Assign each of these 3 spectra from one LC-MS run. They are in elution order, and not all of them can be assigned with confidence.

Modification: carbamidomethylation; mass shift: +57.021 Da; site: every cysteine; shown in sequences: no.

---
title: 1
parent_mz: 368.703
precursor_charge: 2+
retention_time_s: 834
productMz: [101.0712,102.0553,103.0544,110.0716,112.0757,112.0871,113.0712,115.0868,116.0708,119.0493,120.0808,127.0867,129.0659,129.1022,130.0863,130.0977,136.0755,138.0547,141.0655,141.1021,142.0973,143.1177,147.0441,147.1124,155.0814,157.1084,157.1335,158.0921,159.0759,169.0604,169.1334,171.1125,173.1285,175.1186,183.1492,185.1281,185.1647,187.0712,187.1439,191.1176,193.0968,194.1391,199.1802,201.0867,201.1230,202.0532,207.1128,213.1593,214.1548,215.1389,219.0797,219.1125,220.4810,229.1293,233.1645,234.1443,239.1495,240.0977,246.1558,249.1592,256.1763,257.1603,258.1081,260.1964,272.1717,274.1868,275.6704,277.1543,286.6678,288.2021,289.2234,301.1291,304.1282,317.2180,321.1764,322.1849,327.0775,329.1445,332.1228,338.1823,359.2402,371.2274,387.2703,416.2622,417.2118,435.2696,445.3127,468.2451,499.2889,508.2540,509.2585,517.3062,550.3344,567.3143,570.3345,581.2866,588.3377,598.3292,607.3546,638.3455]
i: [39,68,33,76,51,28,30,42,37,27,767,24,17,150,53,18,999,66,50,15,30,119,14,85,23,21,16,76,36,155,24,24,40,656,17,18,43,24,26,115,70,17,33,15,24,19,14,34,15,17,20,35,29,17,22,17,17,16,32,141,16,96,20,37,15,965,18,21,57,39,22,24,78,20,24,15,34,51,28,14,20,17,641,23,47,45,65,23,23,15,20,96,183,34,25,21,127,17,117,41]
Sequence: none found

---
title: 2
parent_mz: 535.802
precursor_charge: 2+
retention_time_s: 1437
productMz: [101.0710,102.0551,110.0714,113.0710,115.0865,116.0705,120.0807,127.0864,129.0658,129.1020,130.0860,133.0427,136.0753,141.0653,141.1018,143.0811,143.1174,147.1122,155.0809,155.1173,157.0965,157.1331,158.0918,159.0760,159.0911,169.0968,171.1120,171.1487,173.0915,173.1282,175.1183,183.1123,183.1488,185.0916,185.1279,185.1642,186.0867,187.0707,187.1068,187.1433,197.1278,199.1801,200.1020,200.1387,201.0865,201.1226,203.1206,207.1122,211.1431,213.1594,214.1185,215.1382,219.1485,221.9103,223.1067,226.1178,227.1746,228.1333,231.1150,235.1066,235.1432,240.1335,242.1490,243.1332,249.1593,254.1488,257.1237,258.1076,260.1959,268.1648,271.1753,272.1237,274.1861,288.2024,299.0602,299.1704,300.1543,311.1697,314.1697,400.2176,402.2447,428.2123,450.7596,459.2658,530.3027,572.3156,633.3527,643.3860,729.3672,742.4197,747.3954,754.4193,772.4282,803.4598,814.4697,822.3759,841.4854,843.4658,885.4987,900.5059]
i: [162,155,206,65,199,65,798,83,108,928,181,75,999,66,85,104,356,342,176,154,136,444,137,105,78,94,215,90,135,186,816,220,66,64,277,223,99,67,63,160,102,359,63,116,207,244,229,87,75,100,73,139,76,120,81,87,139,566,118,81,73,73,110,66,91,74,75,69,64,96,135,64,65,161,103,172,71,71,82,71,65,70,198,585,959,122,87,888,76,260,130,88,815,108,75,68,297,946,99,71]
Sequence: AGVAELAGQVR - very high
Modified residues: none | Backbone bonds with an ion: 9 of 10 | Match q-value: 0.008 | Residues whose order the peaks leave open: A1-G2
Explained peaks: {"101.0710": "a2+", "102.0551": "E immonium", "129.0658": "b2+", "158.0918": "y1-NH3+", "175.1183": "y1+", "200.1387": "a3+", "228.1333": "b3+", "242.1490": "internal-LAG", "257.1237": "internal-AGQ", "271.1753": "a4+", "274.1861": "y2+", "299.1704": "b4+", "300.1543": "internal-VAE", "314.1697": "internal-AEL", "400.2176": "a5+", "402.2447": "y3+", "428.2123": "b5+", "459.2658": "y4+", "530.3027": "y5+", "643.3860": "y6+", "754.4193": "y7-H2O+", "772.4282": "y7+", "843.4658": "y8+"}

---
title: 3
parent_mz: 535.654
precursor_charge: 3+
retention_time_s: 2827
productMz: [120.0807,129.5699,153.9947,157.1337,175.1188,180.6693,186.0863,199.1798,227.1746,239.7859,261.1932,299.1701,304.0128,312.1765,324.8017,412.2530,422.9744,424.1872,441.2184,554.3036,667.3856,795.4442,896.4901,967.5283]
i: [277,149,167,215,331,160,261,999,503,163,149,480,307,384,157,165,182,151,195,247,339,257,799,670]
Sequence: LILANLATQLIEHR - very high
Modified residues: none | Backbone bonds with an ion: 9 of 13 | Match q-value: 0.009 | Residues whose order the peaks leave open: L3-L6
Explained peaks: {"175.1188": "y1+", "186.0863": "internal-AN", "199.1798": "a2+", "227.1746": "b2+", "299.1701": "internal-LAN", "312.1765": "y2+", "412.2530": "internal-ILAN", "441.2184": "y3+", "554.3036": "y4+", "667.3856": "y5+", "795.4442": "y6+", "896.4901": "y7+", "967.5283": "y8+"}

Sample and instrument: Recorded for this sample: organism: Homo sapiens; material: ancient dental calculus; protein fraction: insoluble (GuHCl). Proteolytic enzyme: trypsin.